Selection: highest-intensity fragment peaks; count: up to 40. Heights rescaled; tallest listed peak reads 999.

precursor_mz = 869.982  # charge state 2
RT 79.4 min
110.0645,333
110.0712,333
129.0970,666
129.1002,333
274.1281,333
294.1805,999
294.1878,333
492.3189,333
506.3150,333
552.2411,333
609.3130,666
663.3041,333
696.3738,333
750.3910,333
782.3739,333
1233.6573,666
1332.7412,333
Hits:
1. GVLHVEDAPLVSIDFK (90%)
Calculated mass: 1737.9301 Da; Explained intensity: 45%; Backbone bonds with an ion: 4 of 15
Identified fragments: y2 294.1805, y11 1233.6573, y12 1332.7412, b5 506.3150, b7 750.3910, a2 129.1002, H immonium 110.0712

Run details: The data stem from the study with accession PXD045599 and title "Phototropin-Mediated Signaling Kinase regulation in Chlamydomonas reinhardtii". Biological source: Chlamydomonas reinhardtii. The proteins were cleaved with trypsin. MS/MS acquired on TripleTOF 5600.